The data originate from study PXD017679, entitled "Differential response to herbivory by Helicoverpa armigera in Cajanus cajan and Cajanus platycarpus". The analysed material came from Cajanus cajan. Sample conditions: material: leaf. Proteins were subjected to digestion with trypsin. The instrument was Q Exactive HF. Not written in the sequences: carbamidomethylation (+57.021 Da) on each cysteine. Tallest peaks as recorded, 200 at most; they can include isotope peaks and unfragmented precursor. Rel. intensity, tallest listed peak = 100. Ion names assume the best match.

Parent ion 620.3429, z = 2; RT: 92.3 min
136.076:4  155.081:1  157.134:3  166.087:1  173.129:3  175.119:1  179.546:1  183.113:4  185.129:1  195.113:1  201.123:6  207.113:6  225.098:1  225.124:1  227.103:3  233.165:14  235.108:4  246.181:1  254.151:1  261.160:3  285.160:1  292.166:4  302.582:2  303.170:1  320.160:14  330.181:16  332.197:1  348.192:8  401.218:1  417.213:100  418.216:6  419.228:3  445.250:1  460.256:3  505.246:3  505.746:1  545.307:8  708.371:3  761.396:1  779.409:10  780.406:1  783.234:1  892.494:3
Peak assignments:
166.087	y1 +F
320.160	y3 +PG
417.213	y4 +P
545.307	y5 +K
708.371	y6 +Y
779.409	y7 +A
892.494	y8 +I
201.123	b2 +IS
348.192	b3 +F
183.113	b2-H2O
330.181	b3-H2O
173.129	a2
155.081	int PG
157.134	int IA-CO
185.129	int IA
195.113	int PP
207.113	int SF-CO
233.165	int FI-CO
235.108	int SF
261.160	int FI
292.166	int YK
332.197	int FIA
419.228	int SFIA
460.256	int AYKP
136.076	imm Y
418.216	y4 isotope
780.406	y7 isotope
Peptide candidates:
- ISFIAYKPPGF: 0.99
Mods: none
Formula: C63H90N12O14
Monoisotopic mass: 1238.6699 Da
Precursor mass error: +1.0 ppm
Intensity explained: 92%
Bond coverage: 8 of 10
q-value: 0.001
Observed mass: 1238.671 Da
Cleavage: one end was not made by the enzyme